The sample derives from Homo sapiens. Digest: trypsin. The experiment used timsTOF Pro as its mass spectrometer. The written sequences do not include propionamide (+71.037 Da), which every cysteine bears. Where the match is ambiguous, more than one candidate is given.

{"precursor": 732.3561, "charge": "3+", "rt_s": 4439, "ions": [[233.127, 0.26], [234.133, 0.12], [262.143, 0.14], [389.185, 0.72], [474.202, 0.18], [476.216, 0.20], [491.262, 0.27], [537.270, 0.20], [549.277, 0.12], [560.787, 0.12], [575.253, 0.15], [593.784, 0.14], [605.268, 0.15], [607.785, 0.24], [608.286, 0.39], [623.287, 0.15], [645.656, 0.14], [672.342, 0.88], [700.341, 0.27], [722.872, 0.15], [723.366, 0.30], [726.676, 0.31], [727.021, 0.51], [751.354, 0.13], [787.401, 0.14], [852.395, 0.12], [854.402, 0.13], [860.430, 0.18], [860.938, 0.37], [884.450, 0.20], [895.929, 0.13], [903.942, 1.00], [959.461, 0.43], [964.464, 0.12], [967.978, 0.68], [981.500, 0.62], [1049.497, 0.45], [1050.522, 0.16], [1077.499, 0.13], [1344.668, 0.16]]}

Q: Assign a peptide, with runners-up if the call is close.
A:
#1 PYQSFQTPQHPSFLFQDK, probability 99%

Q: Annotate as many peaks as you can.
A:
y2 +DK	262.14
y4 +FQ	537.27
y7 +SFL	884.45
y8 +P	981.50
y8^2	491.26
y11^2 +PQH	672.34
y12^2 +T	722.87
y14^2 +FQ	860.43
y15^2 +S	903.94
y16^2 +Q	967.98
y16^3	645.66
y17^2 +Y	1049.50
b3 +PYQ	389.19
b4 +S	476.22
b5 +F	623.29
b6 +Q	751.35
b7 +T	852.40
b9 +PQ	1077.50
b10^2 +H	607.79
y8-17	964.46
y16-17^2	959.46
b5-18	605.27
a2	233.13
parent-17^3	726.68